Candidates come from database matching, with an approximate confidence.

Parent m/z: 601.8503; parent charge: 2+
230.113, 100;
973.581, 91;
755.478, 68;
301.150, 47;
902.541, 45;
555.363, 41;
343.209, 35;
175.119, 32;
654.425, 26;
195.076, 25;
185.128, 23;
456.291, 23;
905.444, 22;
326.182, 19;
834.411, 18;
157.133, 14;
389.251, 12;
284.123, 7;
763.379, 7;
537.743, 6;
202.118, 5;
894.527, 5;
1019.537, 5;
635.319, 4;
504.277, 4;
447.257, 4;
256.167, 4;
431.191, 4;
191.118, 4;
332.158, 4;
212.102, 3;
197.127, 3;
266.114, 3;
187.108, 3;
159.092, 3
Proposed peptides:
#1 TQAFTVVIPAR (confidence 99%)
Mods: none
Chemical formula: C55H91N15O15
Monoisotopic mass: 1201.6819 Da
Precursor error: +3.4 ppm
Matched intensity: 77%
Backbone bonds with an ion: 8 of 10
Neutral mass: 1201.686 Da
Residues the ladder does not order: T1-Q2, P9-A10
Ion assignments:
230.113 → b2
973.581 → y9
755.478 → y7
301.150 → b3
902.541 → y8
555.363 → y5
343.209 → y3
175.119 → y1
654.425 → y6
456.291 → y4
326.182 → y3-NH3
284.123 → b3-NH3
202.118 → a2
447.257 → int FTVV
431.191 → b4-NH3
212.102 → b2-H2O
Probably mixed in: LAIAAQMDTLR/2 at m/z 601.83, with b2 185.128, y3 389.251, y4 504.277, y5 635.319, y6 763.379, y7 834.411, y8 905.444

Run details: Taxonomy: Pseudomonas aeruginosa PAO1. Sample details: material: cells; medium: M9 minimal medium; time: 16 h (mid-log phase). Enzymatic digestion was performed using trypsin. Mass spectrometer: Q Exactive.